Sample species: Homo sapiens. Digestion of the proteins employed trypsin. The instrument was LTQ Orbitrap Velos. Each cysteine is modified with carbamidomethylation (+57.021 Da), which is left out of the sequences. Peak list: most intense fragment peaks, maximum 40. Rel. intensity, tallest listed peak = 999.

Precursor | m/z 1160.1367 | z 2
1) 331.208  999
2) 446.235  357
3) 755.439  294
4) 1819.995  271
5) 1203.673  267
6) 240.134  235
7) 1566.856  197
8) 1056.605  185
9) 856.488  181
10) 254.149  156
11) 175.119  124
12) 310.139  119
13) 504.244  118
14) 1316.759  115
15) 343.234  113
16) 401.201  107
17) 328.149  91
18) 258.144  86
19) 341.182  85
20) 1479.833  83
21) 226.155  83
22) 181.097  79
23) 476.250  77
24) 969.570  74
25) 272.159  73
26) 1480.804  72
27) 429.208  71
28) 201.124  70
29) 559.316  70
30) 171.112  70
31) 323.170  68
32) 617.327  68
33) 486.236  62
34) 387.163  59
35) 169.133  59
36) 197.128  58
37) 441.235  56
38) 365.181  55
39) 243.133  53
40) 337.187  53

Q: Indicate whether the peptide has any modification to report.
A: None to report.

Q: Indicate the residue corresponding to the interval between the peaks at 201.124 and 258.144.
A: The distance between the peaks is 57.020, which fits the residue mass of glycine (G), 57.021.

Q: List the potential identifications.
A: VTGLEPGVSYIFSLTPVLDGVR
Confidence: very strong, 99%

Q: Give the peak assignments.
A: 169.13 internal-PV-CO | 171.11 internal-GL | 175.12 y1 | 197.13 internal-PV | 201.12 b2 | 240.13 b3-H2O | 243.13 internal-LE | 254.15 internal-PGV | 258.14 b3 | 272.16 internal-TGL | 331.21 y3 | 341.18 internal-PGVS | 401.20 internal-TGLE | 429.21 y4-NH3 | 446.24 y4 | 504.24 internal-PGVSY | 559.32 y5 | 617.33 internal-PGVSYI | 755.44 y7 | 856.49 y8 | 969.57 y9 | 1056.61 y10 | 1203.67 y11 | 1316.76 y12 | 1479.83 y13 | 1566.86 y14 | 1820.00 y17

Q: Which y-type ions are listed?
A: y1, y3, y4, y5, y7, y8, y9, y10, y11, y12, y13, y14 and y17.

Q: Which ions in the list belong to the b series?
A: b2 and b3.

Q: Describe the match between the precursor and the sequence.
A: The calculated m/z equals 1160.1334; accordingly, the error equals +2.9 ppm.